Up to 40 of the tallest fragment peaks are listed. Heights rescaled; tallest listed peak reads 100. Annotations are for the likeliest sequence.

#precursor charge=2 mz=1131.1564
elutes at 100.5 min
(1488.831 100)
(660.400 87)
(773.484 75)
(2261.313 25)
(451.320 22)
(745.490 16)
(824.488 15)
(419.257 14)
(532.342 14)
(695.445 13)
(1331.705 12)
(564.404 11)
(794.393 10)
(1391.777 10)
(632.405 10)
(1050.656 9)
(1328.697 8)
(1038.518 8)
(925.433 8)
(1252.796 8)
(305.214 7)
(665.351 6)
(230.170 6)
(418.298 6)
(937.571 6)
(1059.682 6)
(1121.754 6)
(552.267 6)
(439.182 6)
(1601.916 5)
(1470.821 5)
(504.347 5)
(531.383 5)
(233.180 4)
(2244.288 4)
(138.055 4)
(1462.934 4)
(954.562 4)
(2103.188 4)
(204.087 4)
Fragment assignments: {"y1 +K(tmtpro)": 451.320, "y2 +L": 564.404, "y3 +M": 695.445, "y4 +E": 824.488, "y5 +I": 937.571, "y6 +L": 1050.656, "y9 +PED": 1391.777, "y10 +P": 1488.831, "y11 +I": 1601.916, "b1 +(tmtpro)-N": 419.257, "b2 +L": 532.342, "b3 +Q": 660.400, "b4 +I": 773.484, "y10-H2O": 1470.821, "a2": 504.347, "a3": 632.405, "a4": 745.490, "p": 2261.313, "int. PPED": 439.182, "int. PPEDL": 552.267, "int. PPEDLI": 665.351, "tag ion": 305.214}
Top candidate: (tmtpro)-NLQIPPEDLIEMLK(tmtpro)
How sure: secure, 99%
Modified residues: a TMTpro tag on the N-terminus and a TMTpro tag on K14
Calculated monoisotopic mass: 2260.2998 Da
Matched intensity: 81%
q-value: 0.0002
Protein match: Secretogranin-2 (Scg2, P10362)
Residues: 359-372
Protein's organism: Rattus norvegicus
Order taken from the database: P6-D8

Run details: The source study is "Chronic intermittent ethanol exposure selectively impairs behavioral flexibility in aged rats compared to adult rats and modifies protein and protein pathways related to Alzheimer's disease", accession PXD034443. Sample: Rattus norvegicus. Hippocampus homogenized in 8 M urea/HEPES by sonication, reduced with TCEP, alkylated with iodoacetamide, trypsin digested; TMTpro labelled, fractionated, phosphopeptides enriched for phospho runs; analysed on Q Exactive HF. Recorded for this sample: material: hippocampus; time: aged (70 weeks old at start); tmt mix: ethanol gavage and water gavage rats; fraction: 6. The proteins underwent trypsin digestion. Acquired on Q Exactive HF.